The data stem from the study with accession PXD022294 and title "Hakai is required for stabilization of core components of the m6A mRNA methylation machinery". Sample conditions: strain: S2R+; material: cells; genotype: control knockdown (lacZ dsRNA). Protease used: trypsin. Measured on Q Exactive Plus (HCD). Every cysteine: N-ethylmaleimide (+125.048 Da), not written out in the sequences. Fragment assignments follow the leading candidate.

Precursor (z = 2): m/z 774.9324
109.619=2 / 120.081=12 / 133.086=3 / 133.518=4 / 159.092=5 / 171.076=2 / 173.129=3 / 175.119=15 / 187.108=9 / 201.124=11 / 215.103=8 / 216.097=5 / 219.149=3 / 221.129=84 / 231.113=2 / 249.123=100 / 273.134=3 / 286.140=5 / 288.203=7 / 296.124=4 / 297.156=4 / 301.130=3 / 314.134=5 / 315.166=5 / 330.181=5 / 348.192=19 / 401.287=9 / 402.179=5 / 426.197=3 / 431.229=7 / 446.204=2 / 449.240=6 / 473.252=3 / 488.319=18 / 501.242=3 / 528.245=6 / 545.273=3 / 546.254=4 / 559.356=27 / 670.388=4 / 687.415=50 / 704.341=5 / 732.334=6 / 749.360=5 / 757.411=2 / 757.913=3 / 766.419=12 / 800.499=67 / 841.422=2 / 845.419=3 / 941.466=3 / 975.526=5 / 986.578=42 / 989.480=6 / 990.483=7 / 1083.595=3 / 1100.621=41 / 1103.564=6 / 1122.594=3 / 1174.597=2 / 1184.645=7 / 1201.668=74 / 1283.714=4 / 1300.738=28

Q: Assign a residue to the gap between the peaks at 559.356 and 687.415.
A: The gap comes to 128.059. The residue that fits is glutamine (Q), residue mass 128.059.

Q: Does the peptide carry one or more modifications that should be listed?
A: Nope.

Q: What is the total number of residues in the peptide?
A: The peptide is 13 residues long.

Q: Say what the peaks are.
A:
- 249.12: b2
- 221.13: a2
- 1201.67: y10
- 800.50: y7
- 687.42: y6
- 986.58: y8
- 1100.62: y9
- 1300.74: y11
- 559.36: y5
- 348.19: b3
- 488.32: y4
- 175.12: y1
- 120.08: immonium F
- 766.42: parent-NH3^2
- 201.12: int VT
- 401.29: y3
- 431.23: b4-H2O
- 1184.65: y10-NH3
- 288.20: y2
- 449.24: b4
- 732.33: b6-NH3
- 402.18: int TNW
- 216.10: int TN
- 749.36: b6
- 330.18: b3-H2O
- 159.09: immonium W
- 315.17: int VTN
- 546.25: b5-NH3
- 1283.71: y11-NH3
- 297.16: int VTN-H2O
- 670.39: y6-NH3
- 1083.60: y9-NH3
- 545.27: b5-H2O
- 173.13: int VT-CO
- 845.42: b7-NH3
- 301.13: int NW
- 501.24: int VTNW
- 273.13: int NW-CO
- 231.11: b2-H2O

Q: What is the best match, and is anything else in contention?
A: TFVTNWLQASLLR
Conf.: 99%
Other contenders: none

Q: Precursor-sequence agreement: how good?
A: The m/z calculates to 774.9303, so the error is +2.7 ppm.

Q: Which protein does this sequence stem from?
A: Protein DOP1 homolog (CG15099, A1ZBE8), residues 1090 to 1102 (not unique: other genes encoding it, 1).

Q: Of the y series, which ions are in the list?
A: y1, y2, y3, y4, y5, y6, y7, y8, y9, y10 and y11.

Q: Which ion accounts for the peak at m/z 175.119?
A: At m/z 175.119: y1, corresponding to the last residue (R), charge 1+.